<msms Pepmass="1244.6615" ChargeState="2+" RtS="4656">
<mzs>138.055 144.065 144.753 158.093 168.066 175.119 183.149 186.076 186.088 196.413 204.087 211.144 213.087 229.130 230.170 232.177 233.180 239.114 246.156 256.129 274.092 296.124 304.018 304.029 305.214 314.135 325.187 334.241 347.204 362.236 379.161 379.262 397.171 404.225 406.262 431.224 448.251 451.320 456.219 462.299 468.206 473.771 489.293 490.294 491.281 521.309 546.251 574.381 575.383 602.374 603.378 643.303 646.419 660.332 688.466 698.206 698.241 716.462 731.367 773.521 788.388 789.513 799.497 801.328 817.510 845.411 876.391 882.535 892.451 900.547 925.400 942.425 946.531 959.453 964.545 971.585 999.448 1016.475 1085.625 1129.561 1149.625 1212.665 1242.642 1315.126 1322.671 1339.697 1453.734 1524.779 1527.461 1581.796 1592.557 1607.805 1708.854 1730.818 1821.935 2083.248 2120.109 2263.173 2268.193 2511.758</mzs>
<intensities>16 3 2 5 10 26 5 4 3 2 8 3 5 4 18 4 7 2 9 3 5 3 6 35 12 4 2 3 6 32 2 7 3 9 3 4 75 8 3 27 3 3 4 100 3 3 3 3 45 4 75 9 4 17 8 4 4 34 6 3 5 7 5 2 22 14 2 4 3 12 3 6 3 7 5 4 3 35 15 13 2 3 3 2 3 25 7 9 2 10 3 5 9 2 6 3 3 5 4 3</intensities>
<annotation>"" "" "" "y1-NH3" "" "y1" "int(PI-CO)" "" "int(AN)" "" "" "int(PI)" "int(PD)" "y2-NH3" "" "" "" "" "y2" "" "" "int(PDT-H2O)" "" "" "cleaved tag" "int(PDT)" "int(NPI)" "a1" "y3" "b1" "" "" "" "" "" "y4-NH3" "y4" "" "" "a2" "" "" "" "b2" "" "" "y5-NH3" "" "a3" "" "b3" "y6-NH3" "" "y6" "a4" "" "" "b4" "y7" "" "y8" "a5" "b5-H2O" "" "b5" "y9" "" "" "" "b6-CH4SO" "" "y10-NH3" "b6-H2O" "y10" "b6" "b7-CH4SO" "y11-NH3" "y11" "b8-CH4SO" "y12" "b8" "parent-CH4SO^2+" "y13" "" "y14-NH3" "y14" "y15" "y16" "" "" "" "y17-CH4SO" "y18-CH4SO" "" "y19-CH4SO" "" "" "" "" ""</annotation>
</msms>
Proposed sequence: (+304.21)-GQILTM(+15.99)ANPIIGNGGAPDTTAR (0.99)
Modified residues: a TMTpro tag on the N-terminus and oxidation on M6
Elemental formula: C99[13C]7H179N29[15N]2O35S
Calculated mass: 2487.3076 Da
Cleavages seen: 20 of 21
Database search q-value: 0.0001
From protein: Carbamoyl-phosphate synthase [ammonia], mitochondrial (Cps1, P07756)
Position in protein: 91-112
Taxon: Rattus norvegicus
Residues whose order the peaks leave open: P17-D18

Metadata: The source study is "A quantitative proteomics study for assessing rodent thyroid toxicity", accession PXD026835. Organism(s): Rattus norvegicus. Experimental condition: strain: Wistar (RjHan:WI), male; material: liver; fraction: 2. Cleavage enzyme: trypsin. Spectra from Q Exactive HF, fragmentation method HCD.